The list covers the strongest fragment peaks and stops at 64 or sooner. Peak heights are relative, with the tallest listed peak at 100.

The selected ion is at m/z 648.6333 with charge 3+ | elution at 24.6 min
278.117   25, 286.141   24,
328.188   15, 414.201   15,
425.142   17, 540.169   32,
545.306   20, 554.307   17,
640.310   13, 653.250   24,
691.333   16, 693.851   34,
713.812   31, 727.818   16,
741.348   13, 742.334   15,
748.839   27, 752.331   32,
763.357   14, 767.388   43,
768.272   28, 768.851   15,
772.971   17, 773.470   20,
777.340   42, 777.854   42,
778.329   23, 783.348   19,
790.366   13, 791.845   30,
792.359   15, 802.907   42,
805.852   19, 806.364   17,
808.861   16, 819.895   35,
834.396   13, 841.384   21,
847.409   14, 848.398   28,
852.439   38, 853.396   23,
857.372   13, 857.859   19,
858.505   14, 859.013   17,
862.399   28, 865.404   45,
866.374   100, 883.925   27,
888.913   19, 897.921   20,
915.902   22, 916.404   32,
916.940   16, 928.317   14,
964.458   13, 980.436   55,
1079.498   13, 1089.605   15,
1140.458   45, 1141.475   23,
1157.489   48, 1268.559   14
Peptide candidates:
1) LVDGDHDIDC[Carbamidomethyl]KIDGIGAM | very high
Calculated monoisotopic mass: 1942.8765 Da; Precursor mass error: +0.8 ppm; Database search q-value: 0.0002; Precursor neutral mass: 1942.878 Da; Termini: one end was not made by the enzyme; Residues whose order the peaks leave open: G4-D7
Explained peaks: 866.374 = y16^2, 980.436 = b9, 865.404 = b8, 1140.458 = b10, 777.340 = b14^2, 752.331 = b7, 916.404 = y17^2+i, 862.399 = b16^2, 748.839 = b13^2, 278.117 = y3, 286.141 = internal IDG, 853.396 = b16-H2O^2, 915.902 = y17^2, 897.921 = b17^2, 857.859 = y16-NH3^2, 888.913 = b17-H2O^2, 425.142 = internal DGDH, 808.861 = y15^2, 691.333 = b12^2, 328.188 = b3, 847.409 = b8-H2O, 1268.559 = b11, 857.372 = y16-H2O^2, 964.458 = y9, 1079.498 = y10

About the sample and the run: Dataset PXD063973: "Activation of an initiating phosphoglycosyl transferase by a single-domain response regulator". Species of origin: Myxococcus xanthus DK 1622. Sample details: strain: DK1622 background; material: cells. Cleaved with trypsin. The measurements used Orbitrap Exploris 480 as the mass spectrometer and HCD for fragmentation.